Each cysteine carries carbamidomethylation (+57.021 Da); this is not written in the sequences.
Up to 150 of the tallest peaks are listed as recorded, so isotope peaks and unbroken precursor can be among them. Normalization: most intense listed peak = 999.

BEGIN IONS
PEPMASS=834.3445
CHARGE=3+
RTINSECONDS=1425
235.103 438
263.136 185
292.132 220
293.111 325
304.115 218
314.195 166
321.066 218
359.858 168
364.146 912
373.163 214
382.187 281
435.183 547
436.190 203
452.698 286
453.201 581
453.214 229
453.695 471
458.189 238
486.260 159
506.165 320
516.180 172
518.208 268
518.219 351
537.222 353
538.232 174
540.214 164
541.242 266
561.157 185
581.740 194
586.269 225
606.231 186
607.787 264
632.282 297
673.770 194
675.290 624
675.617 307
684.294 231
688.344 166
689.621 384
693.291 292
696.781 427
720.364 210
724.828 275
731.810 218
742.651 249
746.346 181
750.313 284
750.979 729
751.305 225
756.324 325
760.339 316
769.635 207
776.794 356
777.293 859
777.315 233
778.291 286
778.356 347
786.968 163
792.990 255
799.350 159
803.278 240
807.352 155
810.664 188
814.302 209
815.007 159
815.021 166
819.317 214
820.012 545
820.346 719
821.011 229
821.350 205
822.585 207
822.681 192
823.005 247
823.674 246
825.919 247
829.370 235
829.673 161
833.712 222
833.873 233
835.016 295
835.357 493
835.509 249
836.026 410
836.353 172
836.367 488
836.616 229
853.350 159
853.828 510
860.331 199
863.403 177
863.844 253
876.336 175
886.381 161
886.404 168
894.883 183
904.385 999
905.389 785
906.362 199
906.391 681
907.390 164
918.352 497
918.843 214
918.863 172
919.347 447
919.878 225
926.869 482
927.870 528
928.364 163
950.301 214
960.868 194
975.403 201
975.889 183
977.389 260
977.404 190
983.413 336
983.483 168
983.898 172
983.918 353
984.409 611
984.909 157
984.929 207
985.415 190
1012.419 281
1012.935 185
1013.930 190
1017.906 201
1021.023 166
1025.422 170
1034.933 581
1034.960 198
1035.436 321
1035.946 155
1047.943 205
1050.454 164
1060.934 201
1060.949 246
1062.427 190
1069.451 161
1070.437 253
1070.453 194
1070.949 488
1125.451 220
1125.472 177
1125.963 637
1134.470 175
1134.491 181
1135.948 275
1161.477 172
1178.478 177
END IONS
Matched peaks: [(541.24, "y4"), (807.35, "y6 +HE"), (904.39, "y7 +P"), (452.70, "y7²⁺"), (1161.48, "y10 +AAD"), (696.78, "y12²⁺ +CA"), (776.79, "y13²⁺ +C"), (926.87, "y15²⁺ +EK[+43.0058]"), (983.41, "y16²⁺ +L"), (1069.45, "y18²⁺ +AT"), (810.66, "y20³⁺ +YE"), (235.10, "b2 +AY"), (364.15, "b3 +E"), (435.18, "b4 +A"), (778.36, "b7 +TLE"), (1060.93, "b18²⁺"), (886.38, "y7-H2O"), (537.22, "y9-NH3²⁺"), (853.35, "y14-H2O²⁺"), (853.83, "y14-NH3²⁺"), (918.35, "y15-NH3²⁺"), (1025.42, "y17-NH3²⁺"), (1060.95, "y18-NH3²⁺"), (1125.47, "y19-NH3²⁺"), (518.22, "b5-H2O"), (760.34, "b7-H2O"), (436.19, "b4 isotope"), (905.39, "y7 isotope"), (906.39, "y7 2nd isotope"), (907.39, "y7 3rd isotope"), (983.92, "y16²⁺ isotope")]
Suggested sequence: AYEATLEK[+43.0058]CCAAADPHECYAK, probability 90%
PTMs: carbamylation on K8 | Elemental formula: C104H157N29O37S3 | Calculated monoisotopic mass: 2500.0457 Da | Matched intensity: 27% | Bonds covered: 14 of 20 | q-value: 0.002 | Measured neutral mass: 2500.012 Da | Residues whose order the peaks leave open: C10-A11, A12-D14, H16-E17, Y19-K21

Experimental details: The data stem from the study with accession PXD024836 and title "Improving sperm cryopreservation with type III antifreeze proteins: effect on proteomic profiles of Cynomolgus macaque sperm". Sample conditions: organism: Macaca fascicularis; material: sperm. Protease: trypsin. Acquisition instrument: timsTOF Pro.